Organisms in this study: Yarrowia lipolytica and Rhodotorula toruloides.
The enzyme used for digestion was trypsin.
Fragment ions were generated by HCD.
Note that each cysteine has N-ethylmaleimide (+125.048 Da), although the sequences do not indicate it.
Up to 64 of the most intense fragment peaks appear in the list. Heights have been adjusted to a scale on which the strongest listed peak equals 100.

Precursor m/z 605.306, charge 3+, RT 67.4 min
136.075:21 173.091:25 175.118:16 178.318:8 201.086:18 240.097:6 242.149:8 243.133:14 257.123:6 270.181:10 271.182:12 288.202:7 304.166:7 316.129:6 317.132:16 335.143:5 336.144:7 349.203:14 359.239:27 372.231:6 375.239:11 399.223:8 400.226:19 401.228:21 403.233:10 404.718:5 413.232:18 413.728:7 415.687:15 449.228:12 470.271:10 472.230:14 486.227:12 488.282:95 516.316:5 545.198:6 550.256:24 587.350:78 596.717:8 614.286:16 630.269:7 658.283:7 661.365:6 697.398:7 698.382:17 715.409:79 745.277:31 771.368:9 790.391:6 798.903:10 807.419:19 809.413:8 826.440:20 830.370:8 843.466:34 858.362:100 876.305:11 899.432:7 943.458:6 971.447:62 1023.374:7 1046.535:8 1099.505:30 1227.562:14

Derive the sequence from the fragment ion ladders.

The precursor is at m/z 605.306, its charge is 3+, and its neutral mass is 1812.896 Da.

y ions read from the C-terminal end; the starting point is water plus a proton (19.018):
y1 175.118: +156.100 = R
y2 288.202: +113.084 = L/I
y3 359.239: +71.037 = A
y4 488.282: +129.043 = E
y5 587.350: +99.068 = V
y6 715.409: +128.059 = Q
y7 843.466: +128.057 = Q
The gap from the last y ion to the whole peptide (MH+) is 970.44, which corresponds to a stretch that the mass alone does not identify

b ions read from the N-terminal end; the starting point is a proton (1.007):
b2 201.086: +200.079 = possibly A + E (order not shown)
b ion 745.277: +544.191 = a stretch that the mass alone does not identify
b ion 858.362: +113.085 = L/I
b ion 971.447: +113.085 = L/I
b ion 1099.505: +128.058 = Q
b ion 1227.562: +128.057 = Q

Result: [200.079 Da][544.191 Da]LLQQVEALR, incomplete where a mass is shown. L = Leu or Ile.

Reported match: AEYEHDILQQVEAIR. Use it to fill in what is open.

200.079 Da is AE, whose residues add up to 200.080.
544.191 Da is YEHD, whose residues add up to 544.192.
Total: 1812.901 Da calculated, 1812.896 Da from the precursor.

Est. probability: 99%
Labelled peaks: 175.118 [y1]; 288.202 [y2]; 359.239 [y3]; 488.282 [y4]; 587.350 [y5]; 715.409 [y6]; 843.466 [y7]; 661.365 [y11++]; 807.419 [y13++]; 201.086 [b2]; 745.277 [b6]; 858.362 [b7]; 971.447 [b8]; 486.227 [b8++]; 1099.505 [b9]; 550.256 [b9++]; 1227.562 [b10]; 614.286 [b10++]; 470.271 [y4-H2O]; 697.398 [y6-H2O]; 698.382 [y6-NH3]; 349.203 [y6-H2O++]; 826.440 [y7-NH3]; 413.232 [y7-H2O++]; 413.728 [y7-NH3++]; 798.903 [y13-NH3++]; 173.091 [a2]; 830.370 [a7]; 242.149 [int LQ]; 257.123 [int QQ]; 545.198 [int YEHD]; 136.075 [immonium Y]